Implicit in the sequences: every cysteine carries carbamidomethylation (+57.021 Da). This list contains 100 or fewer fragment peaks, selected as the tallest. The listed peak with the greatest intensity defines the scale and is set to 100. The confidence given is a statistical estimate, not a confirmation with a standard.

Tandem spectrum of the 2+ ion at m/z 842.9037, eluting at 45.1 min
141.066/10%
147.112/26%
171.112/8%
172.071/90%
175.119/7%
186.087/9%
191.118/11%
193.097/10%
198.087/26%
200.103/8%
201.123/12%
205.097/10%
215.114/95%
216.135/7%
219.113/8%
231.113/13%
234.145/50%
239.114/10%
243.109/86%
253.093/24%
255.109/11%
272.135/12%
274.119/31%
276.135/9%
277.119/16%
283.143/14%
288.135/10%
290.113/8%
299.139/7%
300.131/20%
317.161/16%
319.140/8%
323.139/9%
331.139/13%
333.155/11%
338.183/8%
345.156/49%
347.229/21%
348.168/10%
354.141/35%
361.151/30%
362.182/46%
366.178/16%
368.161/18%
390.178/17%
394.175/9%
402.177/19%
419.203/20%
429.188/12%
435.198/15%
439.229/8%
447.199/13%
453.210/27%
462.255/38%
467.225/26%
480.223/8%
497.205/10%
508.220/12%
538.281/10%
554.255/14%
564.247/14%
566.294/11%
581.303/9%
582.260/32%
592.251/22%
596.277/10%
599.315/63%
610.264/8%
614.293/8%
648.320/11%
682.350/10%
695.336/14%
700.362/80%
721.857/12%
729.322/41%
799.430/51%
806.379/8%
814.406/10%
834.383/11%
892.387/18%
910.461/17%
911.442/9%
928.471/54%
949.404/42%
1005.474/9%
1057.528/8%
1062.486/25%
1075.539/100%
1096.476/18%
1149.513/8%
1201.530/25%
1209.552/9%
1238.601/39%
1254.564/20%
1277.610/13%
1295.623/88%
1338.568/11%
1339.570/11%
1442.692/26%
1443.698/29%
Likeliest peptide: GGGAFGYFEVTHDISK, very likely
Modifications: none
Precursor error: +2.1 ppm
Explained intensity: 67%
Measured neutral mass: 1683.793 Da
Order taken from the database: none
Identified fragments:
| m/z | ion |
|---|---|
| 1075.54 | y9 |
| 215.11 | a4 |
| 172.07 | b3 |
| 1295.62 | y11 |
| 243.11 | b4 |
| 700.36 | y6 |
| 599.32 | y5 |
| 928.47 | y8 |
| 799.43 | y7 |
| 234.15 | y2 |
| 362.18 | a5 |
| 1238.60 | y10 |
| 462.26 | y4 |
| 354.14 | int(THD) |
| 1443.70 | y12 isotope |
| 453.21 | int(VTHD) |
| 1442.69 | y12 |
| 147.11 | y1 |
| 467.23 | int(EVTH) |
| 253.09 | int(HD) |
| 592.25 | b7-H2O |
| 347.23 | y3 |
| 419.20 | a6 |
| 368.16 | int(FGY) |
| 390.18 | b5 |
| 910.46 | y8-H2O |
| 277.12 | int(FE) |
| 366.18 | int(HDI) |
| 1277.61 | y11-H2O |
| 447.20 | b6 |
| 429.19 | b6-H2O |
| 721.86 | y12 2+ |
| 201.12 | int(VT) |
| 834.38 | p-NH3 2+ |
| 333.16 | int(GGAF) |
| 1339.57 | b13 isotope |
| 1338.57 | b13 |
| 648.32 | y11 2+ |
| 191.12 | int(AF-CO) |
| 205.10 | int(FG) |
| 239.11 | int(TH) |
| 682.35 | y6-H2O |
| 497.21 | int(GYFE) |
| 538.28 | y9 2+ |
| 581.30 | y5-H2O |
| 186.09 | int(GGA) |
| 276.14 | int(GAF) |
| 911.44 | y8-NH3 |
| 1057.53 | y9-H2O |
| 219.11 | int(AF) |
| 610.26 | b7 |
| 338.18 | int(VTH) |
| 216.14 | y2-H2O |

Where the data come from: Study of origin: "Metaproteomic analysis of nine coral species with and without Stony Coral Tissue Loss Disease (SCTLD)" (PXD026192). The sample: organism: Dichocoenia stokesii; material: coral nubbin (tissue with skeleton). Proteins were digested with trypsin. The instrument used was Orbitrap Fusion Lumos.